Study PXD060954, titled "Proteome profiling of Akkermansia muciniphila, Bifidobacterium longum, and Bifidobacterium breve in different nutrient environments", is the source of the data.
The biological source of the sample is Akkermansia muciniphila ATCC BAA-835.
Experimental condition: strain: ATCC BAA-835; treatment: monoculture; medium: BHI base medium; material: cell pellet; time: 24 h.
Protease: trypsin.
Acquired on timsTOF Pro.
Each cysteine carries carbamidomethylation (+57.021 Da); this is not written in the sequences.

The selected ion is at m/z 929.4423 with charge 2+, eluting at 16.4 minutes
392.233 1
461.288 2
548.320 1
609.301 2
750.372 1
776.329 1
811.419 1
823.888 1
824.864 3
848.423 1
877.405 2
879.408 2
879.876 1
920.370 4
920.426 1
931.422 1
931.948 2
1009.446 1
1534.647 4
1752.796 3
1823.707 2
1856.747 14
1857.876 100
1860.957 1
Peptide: PILHSSDVMGPDAEAYR
Assignment confidence: highly likely, 90%
PTMs: none; Formula: C80H124N22O27S; Precursor mass error: -1.4 ppm; Share of listed intensity explained: 74%; Backbone bonds with an ion: 6 of 16; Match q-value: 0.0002; Protein match: Capsular exopolysaccharide family (Amuc_1413, B2UKW3); Residues: 474-490; Specificity: one end was not made by the enzyme
Interpreted peaks:
392.233 1 ?
461.288 2 b4
548.320 1 b5
609.301 2 y5
750.372 1 b7
776.329 1 ?
811.419 1 ?
823.888 1 ?
824.864 3 ?
848.423 1 ?
877.405 2 ?
879.408 2 ?
879.876 1 ?
920.370 4 ?
920.426 1 prec-H2O^2+
931.422 1 ?
931.948 2 ?
1009.446 1 y9
1534.647 4 y14
1752.796 3 ?
1823.707 2 ?
1856.747 14 ?
1857.876 100 prec
1860.957 1 ?